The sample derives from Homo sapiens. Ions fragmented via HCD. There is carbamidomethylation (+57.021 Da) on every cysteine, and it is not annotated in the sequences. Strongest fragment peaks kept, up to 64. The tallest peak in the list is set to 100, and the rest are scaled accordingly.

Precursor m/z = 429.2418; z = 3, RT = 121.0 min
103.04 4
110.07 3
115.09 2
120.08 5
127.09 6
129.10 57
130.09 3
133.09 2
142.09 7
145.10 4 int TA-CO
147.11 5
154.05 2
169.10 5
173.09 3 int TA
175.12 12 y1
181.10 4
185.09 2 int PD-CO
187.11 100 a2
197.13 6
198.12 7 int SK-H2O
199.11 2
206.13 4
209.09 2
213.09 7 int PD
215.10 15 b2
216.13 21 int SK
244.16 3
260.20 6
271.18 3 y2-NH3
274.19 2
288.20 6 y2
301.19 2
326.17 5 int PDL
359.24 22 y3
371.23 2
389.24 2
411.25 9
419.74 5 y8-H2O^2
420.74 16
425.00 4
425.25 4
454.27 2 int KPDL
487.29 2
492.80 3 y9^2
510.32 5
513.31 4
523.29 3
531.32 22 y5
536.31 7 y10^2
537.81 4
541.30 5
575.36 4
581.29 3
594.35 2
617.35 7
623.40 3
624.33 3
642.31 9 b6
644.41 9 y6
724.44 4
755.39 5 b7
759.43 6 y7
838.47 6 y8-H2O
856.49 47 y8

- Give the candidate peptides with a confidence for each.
  DVSKPDLTAALR [near certain, 99%]
Another precursor seems to contribute: QPLARPNTLTLVHVR [z=4] - y2 274.19 | y3 411.25 | y4 510.32 | y5 623.40 | y6 724.44